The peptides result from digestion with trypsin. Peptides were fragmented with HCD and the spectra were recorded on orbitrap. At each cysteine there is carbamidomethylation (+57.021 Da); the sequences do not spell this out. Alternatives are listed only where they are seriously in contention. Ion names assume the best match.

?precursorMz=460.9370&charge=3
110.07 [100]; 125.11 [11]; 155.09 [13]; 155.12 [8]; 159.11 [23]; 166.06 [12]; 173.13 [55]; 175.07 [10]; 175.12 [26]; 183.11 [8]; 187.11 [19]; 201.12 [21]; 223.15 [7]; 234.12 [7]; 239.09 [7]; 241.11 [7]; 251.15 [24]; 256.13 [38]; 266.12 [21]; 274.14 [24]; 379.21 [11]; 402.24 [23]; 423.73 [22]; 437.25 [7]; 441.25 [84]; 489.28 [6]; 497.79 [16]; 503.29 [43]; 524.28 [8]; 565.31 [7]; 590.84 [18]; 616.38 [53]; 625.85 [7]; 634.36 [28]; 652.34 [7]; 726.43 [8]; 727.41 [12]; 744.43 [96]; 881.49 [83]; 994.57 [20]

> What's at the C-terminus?
Arginine, R.

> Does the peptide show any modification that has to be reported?
No modification to report.

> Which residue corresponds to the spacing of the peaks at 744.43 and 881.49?
It works out to 137.06, which fits histidine (H) (residue mass 137.06).

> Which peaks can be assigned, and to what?
imm(H) (110.07) | SV-CO internal (159.11) | a2 (173.13) | SS internal (175.07) | y1 (175.12) | b2-H2O (183.11) | SV internal (187.11) | b2 (201.12) | IH-CO internal (223.15) | IH internal (251.15) | SSV-H2O internal (256.13) | HQ internal (266.12) | SSV internal (274.14) | IHQ internal (379.21) | y4 (402.24) | SVIH internal (437.25) | y8++ (441.25) | y9-NH3++ (489.28) | y9++ (497.79) | y5 (503.29) | y11++ (590.84) | y6 (616.38) | y12-NH3++ (625.85) | y12++ (634.36) | y7-H2O (726.43) | y7-NH3 (727.41) | y7 (744.43) | y8 (881.49) | y9 (994.57)

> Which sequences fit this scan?
LSSVIHQLTGGLR
Match confidence: very strong, 99%